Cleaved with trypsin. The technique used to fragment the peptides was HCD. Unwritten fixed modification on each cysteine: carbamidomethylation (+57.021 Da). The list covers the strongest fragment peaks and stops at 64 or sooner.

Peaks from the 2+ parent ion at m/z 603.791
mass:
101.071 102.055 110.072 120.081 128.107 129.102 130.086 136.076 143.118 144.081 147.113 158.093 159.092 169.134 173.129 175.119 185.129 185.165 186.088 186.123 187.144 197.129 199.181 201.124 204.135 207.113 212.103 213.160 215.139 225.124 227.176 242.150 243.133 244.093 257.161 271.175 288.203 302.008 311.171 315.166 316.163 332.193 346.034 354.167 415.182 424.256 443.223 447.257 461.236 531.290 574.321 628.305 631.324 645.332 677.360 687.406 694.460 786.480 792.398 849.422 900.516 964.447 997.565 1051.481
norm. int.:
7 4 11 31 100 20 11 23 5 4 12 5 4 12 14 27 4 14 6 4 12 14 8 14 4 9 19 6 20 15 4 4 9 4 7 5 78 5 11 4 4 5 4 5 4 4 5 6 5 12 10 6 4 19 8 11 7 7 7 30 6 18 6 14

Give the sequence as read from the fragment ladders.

With m/z 603.791 and charge 2+, the precursor has a neutral mass of 1205.567 Da.

In the y series, reading runs from the C-terminus and begins at water plus a proton (19.018):
y1 175.119: +156.101 = R
y2 288.203: +113.084 = L/I
y? 531.290: +243.087 = a gap, perhaps D + Q, or E + N, or G + W
y? 645.332: +114.042 = N
y? 792.398: +147.066 = F
y? 849.422: +57.024 = G
y? 964.447: +115.025 = D
y? 1051.481: +87.034 = S
MH+ - last y ion: 155.09 = L/I with the terminal +42.01

b series, N-terminal end first, starting from the mass of a proton (1.007):
b2 243.133: +242.126 = a gap, perhaps E + L/I, or K + N
b4 415.182: +172.049 = a gap, perhaps D + G

Putting the steps together: [Acetyl]-LSDGFN<gap 243.087>LR. This is not a full sequence. Leu and Ile weigh the same, so both are written L.

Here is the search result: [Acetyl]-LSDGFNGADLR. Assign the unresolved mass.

The gap of 243.087 is GAD, calculated 243.086.
The whole peptide comes to 1205.568 Da, against 1205.567 measured.

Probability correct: 0.99
Ions assigned: 120.08: Imm-F; 128.11: a1; 158.09: y1-NH3; 175.12: y1; 215.14: a2; 225.12: b2-H2O; 243.13: b2; 244.09: int. GAD; 271.18: y2-NH3; 288.20: y2; 415.18: b4; 531.29: y5; 628.31: y6-NH3; 645.33: y6; 792.40: y7; 849.42: y8; 964.45: y9; 1051.48: y10